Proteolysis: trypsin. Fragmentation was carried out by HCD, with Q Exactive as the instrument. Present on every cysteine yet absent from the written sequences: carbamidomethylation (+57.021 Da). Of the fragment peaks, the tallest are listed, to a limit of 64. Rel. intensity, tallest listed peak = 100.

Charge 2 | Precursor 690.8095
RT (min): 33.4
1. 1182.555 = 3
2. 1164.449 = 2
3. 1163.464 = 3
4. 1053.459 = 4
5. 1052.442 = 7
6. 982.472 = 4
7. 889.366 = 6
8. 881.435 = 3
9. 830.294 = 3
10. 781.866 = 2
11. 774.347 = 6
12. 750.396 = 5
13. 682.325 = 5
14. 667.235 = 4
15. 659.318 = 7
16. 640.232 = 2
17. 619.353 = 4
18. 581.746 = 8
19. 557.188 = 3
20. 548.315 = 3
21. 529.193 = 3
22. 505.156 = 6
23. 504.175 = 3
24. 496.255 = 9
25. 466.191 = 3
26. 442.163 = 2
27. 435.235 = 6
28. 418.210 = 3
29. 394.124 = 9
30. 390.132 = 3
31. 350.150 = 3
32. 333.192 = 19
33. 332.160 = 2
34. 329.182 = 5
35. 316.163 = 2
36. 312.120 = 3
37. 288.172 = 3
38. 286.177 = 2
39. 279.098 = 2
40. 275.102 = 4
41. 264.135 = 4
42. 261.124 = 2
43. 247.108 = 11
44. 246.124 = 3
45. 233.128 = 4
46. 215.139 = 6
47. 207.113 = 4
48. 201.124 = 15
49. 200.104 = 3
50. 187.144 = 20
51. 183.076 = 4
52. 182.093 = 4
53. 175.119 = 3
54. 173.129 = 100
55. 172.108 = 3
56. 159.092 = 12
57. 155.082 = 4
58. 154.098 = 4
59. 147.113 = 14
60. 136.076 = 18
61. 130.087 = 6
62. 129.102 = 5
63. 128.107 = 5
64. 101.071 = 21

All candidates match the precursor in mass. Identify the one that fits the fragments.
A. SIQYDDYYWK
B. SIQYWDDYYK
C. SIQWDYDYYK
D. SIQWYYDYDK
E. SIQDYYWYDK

Choose A, SIQYDDYYWK.

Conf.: very high, 99%
Fragment ions: 101.071 is imm. Q; 129.102 is y1-H2O; 130.087 is y1-NH3; 136.076 is imm. Y; 147.113 is y1; 159.092 is imm. W; 173.129 is a2; 201.124 is b2; 279.098 is int YD; 316.163 is y2-NH3; 329.182 is b3; 333.192 is y2; 350.150 is int YW; 394.124 is int YDD; 442.163 is int DYY; 496.255 is y3; 557.188 is int YDDY; 581.746 is y8-H2O++; 659.318 is y4; 774.347 is y5; 889.366 is y6; 1052.442 is y7; 1163.464 is y8-NH3